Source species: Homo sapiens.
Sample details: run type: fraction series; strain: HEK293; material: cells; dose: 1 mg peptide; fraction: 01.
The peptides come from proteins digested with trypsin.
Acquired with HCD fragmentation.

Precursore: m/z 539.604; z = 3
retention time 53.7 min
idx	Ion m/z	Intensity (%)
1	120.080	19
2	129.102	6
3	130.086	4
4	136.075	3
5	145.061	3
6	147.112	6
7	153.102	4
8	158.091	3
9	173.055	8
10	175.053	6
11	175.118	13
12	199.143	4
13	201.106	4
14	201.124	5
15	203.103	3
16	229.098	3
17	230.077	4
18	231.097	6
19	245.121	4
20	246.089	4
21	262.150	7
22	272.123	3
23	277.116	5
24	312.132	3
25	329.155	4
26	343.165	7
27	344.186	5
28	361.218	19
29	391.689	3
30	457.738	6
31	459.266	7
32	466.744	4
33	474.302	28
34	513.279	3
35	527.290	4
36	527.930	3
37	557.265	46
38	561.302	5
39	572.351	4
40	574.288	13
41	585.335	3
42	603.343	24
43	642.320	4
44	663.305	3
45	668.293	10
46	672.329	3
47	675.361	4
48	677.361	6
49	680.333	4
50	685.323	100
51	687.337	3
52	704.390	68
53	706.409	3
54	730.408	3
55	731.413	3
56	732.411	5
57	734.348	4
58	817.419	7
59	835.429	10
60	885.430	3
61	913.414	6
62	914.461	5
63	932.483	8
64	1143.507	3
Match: (+43.01)-ERLDQPMTEIVSR (99%)
Mods: carbamylation on the N-terminus
Monoisotopic mass: 1615.7988 Da
Intensity explained: 72%
Stretches of unproven order: L3-D4
What each peak is: 145.061 (a_1), 158.091 (y_1-NH3), 173.055 (b_1), 175.118 (y_1), 201.106 (int(PM-CO)), 203.103 (int(TE-CO)), 229.098 (int(PM)), 231.097 (int(TE)), 245.121 (y_2-NH3), 262.150 (y_2), 312.132 (b_2-NH3), 329.155 (b_2), 343.165 (b_5²⁺), 344.186 (y_6-NH3²⁺), 361.218 (y_3), 391.689 (b_6²⁺), 457.738 (y_8-H2O²⁺), 466.744 (y_8²⁺), 474.302 (y_4), 513.279 (int(RLDQ)), 557.265 (b_4), 585.335 (y_5-H2O), 603.343 (y_5), 668.293 (b_5-NH3), 685.323 (b_5), 704.390 (y_6), 817.419 (y_7-H2O), 835.429 (y_7), 913.414 (b_7), 932.483 (y_8), 1143.507 (b_9)